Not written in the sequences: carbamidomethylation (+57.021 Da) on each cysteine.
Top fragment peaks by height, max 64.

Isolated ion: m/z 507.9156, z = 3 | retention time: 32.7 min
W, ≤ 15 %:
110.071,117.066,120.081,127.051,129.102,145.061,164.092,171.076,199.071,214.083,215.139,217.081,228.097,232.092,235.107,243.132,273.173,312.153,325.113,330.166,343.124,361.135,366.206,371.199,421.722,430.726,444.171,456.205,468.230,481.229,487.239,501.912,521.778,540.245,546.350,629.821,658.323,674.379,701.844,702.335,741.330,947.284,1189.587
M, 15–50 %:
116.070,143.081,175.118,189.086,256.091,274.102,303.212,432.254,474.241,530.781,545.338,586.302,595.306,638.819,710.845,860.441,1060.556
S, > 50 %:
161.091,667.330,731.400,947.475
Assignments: y1 (175.118) | y2 (303.212) | y3 (432.254) | y4 (545.338) | y4 2+ (273.173) | y5 (674.379) | y6 (731.400) | y6 2+ (366.206) | y7 (860.441) | y7 2+ (430.726) | y8 (947.475) | y8 2+ (474.241) | y9 (1060.556) | y9 2+ (530.781) | y10 2+ (595.306) | y11 2+ (638.819) | y12 2+ (667.330) | y13 2+ (710.845) | b2 (189.086) | y7-H2O 2+ (421.722) | y9-H2O 2+ (521.778) | y10-H2O 2+ (586.302) | y12-H2O 2+ (658.323) | y13-H2O 2+ (701.844) | y13-NH3 2+ (702.335) | b2-H2O (171.076) | b3-H2O (228.097) | b5-H2O (444.171) | a2 (161.091) | parent-H2O 3+ (501.912) | internal SG-CO (117.066) | internal SG-H2O (127.051) | internal SG (145.061) | internal SE-H2O (199.071) | internal SGS-H2O (214.083) | internal EL-CO (215.139) | internal SE (217.081) | internal SGS (232.092) | internal EL (243.132) | internal GSE-H2O (256.091) | internal GSE (274.102) | internal SEL-H2O (312.153) | internal SEL (330.166) | internal SGSE (361.135)
Peptide call: TSGSELSEGELEKR (prob. 99%)
Mods: none
Elemental formula: C61H104N18O27
Calculated mass: 1520.7318 Da
Precursor error: -4.5 ppm
Matched intensity: 86%
Protein: Pre-mRNA-processing factor 40 homolog A (PRPF40A, O75400)
Location: 932-945
Species: Homo sapiens
Observed mass: 1520.725 Da
Order not fixed by the main ion series: none

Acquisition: Origin (species): Homo sapiens. Fragmented using HCD.